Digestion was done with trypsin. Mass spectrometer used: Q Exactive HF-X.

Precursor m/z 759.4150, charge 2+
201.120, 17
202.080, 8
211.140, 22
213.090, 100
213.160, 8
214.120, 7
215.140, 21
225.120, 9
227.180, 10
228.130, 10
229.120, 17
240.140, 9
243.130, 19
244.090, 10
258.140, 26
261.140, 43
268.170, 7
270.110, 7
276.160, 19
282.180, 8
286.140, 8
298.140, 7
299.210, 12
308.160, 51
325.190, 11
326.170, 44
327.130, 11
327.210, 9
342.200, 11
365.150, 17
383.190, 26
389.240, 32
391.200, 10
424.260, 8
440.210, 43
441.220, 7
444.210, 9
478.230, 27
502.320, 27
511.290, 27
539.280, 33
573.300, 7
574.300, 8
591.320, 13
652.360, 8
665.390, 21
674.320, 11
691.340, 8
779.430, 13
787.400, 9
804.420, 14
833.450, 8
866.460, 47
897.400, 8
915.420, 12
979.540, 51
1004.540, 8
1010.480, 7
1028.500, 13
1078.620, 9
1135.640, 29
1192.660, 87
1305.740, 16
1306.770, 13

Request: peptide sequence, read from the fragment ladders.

With a charge of 2+, the precursor at m/z 759.4150 amounts to 1516.815 Da as a neutral molecule.

Starting from water plus a proton (19.018), the y series reads from the C-terminus:
y2 276.160: +257.142 = a gap consistent with E + K, or R + T
y3 389.240: +113.080 = L/I
y4 502.320: +113.080 = L/I
y5 665.390: +163.070 = Y
y6 779.430: +114.040 = N
y7 866.460: +87.030 = S
y8 979.540: +113.080 = L/I
y9 1078.620: +99.080 = V
y10 1135.640: +57.020 = G
y11 1192.660: +57.020 = G
y12 1305.740: +113.080 = L/I
Beyond the last y ion, up to the whole peptide (MH+): 212.08 = a gap consistent with D + P

Stepping through the b ions from the N-terminus, beginning from a proton (1.007):
b2 213.090: +212.083 = a gap consistent with D + P
b3 326.170: +113.080 = L/I
b4 383.190: +57.020 = G
b5 440.210: +57.020 = G
b6 539.280: +99.070 = V
b7 652.360: +113.080 = L/I

Combined: [212.083 Da]LGGVLSNYLL[257.142 Da]. These steps give only the mass of each gap. L = Leu or Ile.

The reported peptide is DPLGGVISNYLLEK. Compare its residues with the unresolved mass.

The gap of 212.083 is DP, calculated 212.080.
The gap of 257.142 is EK, calculated 257.138.
The peptide's calculated mass is 1516.814 Da.

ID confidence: firm, 99%
Peak labels: internal-SN = 202.080 | b2 = 213.090 | internal-VI = 213.160 | internal-GGV = 214.120 | y2-H2O = 258.140 | y2 = 276.160 | b3-H2O = 308.160 | b3 = 326.170 | b4 = 383.190 | y3 = 389.240 | internal-NYL = 391.200 | b5 = 440.210 | internal-ISNY = 478.230 | y4 = 502.320 | a6 = 511.290 | b6 = 539.280 | b7 = 652.360 | y5 = 665.390 | y6 = 779.430 | y7 = 866.460 | y8 = 979.540 | y9 = 1078.620 | y10 = 1135.640 | y11 = 1192.660 | y12 = 1305.740